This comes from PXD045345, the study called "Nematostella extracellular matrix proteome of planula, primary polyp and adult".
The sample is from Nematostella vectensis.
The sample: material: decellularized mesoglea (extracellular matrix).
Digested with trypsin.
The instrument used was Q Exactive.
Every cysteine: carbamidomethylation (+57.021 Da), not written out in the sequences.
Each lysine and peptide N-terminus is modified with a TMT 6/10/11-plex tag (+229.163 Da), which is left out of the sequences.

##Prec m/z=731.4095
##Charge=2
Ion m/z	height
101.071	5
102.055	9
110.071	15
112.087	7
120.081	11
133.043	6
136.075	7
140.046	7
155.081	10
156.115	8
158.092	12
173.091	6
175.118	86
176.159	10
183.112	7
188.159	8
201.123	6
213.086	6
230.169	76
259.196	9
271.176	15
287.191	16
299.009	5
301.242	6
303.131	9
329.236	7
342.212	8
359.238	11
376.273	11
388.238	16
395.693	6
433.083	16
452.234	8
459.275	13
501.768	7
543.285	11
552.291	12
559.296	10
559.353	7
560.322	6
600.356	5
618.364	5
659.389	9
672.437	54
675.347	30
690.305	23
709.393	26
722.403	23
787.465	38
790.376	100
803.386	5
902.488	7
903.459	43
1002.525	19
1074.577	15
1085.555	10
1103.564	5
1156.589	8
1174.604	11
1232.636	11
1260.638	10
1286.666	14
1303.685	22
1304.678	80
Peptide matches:
#1 GTATDDIVTAIR | 99%
Calculated mass: 1460.8038 Da
Mass error: +0.5 ppm
Explained intensity: 61%
Cleavages seen: 11 of 11
Measured neutral mass: 1460.804 Da
Matched peaks: 112.09: imm. R-NH3 | 155.08: int. TA-H2O | 158.09: y1-NH3 | 173.09: int. TA | 175.12: y1 | 183.11: int. VT-H2O | 201.12: int. VT | 230.17: tag ion | 259.20: a1 | 271.18: y2-NH3 | 287.19: b1 | 342.21: y3-NH3 | 359.24: y3 | 388.24: b2 | 459.28: b3 | 559.35: y5 | 560.32: b4 | 672.44: y6 | 675.35: b5 | 722.40: parent-H2O^2 | 787.47: y7 | 790.38: b6 | 902.49: y8 | 903.46: b7 | 1002.53: b8 | 1074.58: y10 | 1085.56: b9-H2O | 1103.56: b9 | 1174.60: b10